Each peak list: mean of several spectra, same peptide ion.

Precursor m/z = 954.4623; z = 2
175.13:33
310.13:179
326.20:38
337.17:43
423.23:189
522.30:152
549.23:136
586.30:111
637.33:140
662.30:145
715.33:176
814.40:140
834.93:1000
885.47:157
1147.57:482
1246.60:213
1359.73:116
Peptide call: Q(pyro)QPPDLVDFAVEYFTR - 99%
Chemical formula: C89H126N20O27; Calculated mass: 1906.9101 Da; Explained intensity: 85%; From protein: cAMP-dependent protein kinase type II-alpha regulatory subunit (Prkar2a, P12368); Location: 24-39; Taxon: Rattus norvegicus; Order not fixed by the main ion series: Q1-Q2, P4-D5, D8-F9, F14-T15
Peaks accounted for: 175.13 is y1; 423.23 is y3; 586.30 is y4; 715.33 is y5; 814.40 is y6; 885.47 is y7; 1147.57 is y9; 1246.60 is y10; 1359.73 is y11; 834.93 is y14++; 337.17 is b3; 549.23 is b5; 662.30 is b6

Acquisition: The analysed material came from Rattus norvegicus. Fragmentation | CID. Expect fragment mass errors of up to 0.5 m/z.